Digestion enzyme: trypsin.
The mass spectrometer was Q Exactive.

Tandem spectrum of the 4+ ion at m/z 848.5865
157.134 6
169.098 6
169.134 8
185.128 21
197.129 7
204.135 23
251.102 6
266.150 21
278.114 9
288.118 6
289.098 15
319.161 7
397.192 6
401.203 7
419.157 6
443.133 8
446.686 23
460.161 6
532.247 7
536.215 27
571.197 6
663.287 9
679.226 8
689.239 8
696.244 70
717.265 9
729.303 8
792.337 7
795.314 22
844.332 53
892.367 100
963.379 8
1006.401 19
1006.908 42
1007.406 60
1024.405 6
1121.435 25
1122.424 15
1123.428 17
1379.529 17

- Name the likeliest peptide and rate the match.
  IATDMMEGNC(cam)QQPPAMC(cam)TADYNPVC(cam)GC(cam)DGK (confidence 98%)

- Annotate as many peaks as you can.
  157.134 a2, 169.098 internal PA, 169.134 internal PV-CO, 185.128 b2, 197.129 internal PV, 204.135 y2, 266.150 internal PPA, 278.114 internal YN, 288.118 internal ATD, 289.098 internal C(cam)Q, 319.161 y3, 397.192 internal PPAM, 401.203 b4, 419.157 internal ATDM, 446.686 y8^2+, 460.161 internal GNC(cam)Q, 532.247 b5, 536.215 y5, 663.287 b6, 679.226 y6-NH3, 689.239 internal PVC(cam)GC(cam)D, 696.244 y6, 792.337 b7, 795.314 y7, 844.332 p-NH3^4+, 892.367 y8, 1006.401 y9, 1006.908 y18^2+, 1007.406 y18^2+ 13C, 1123.428 b10, 1379.529 b12